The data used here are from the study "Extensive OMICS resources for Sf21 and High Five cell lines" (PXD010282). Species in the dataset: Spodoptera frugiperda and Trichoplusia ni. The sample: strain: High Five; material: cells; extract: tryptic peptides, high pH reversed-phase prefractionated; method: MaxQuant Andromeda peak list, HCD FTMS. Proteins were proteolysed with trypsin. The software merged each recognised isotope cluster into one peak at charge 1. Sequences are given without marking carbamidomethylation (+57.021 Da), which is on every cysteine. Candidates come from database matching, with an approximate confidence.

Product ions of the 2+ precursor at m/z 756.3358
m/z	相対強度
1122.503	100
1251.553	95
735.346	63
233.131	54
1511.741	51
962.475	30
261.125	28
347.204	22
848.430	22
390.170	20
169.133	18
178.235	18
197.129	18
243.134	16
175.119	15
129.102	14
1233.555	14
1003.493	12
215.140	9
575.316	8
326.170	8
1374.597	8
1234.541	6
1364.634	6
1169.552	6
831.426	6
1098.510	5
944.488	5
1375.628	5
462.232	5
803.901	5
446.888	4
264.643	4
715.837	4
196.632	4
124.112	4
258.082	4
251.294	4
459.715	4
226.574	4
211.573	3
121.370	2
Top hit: M(+15.99)LECNICLDTAR, 99%
PTMs: oxidation on M1; Molecular formula: C59H102N18O22S3; Precursor mass error: -0.5 ppm; Share of listed intensity explained: 71%; Backbone bonds with an ion: 10 of 11; Observed mass: 1510.657 Da; Order not fixed by the main ion series: T10-A11
Explained peaks: 175.119 is y1 | 347.204 is y3 | 462.232 is y4 | 575.316 is y5 | 735.346 is y6 | 848.430 is y7 | 962.475 is y8 | 1122.503 is y9 | 1251.553 is y10 | 1364.634 is y11 | 261.125 is b2 | 390.170 is b3 | 197.129 is b2-CH4SO | 326.170 is b3-CH4SO | 233.131 is a2 | 215.140 is int. LE-CO | 243.134 is int. LE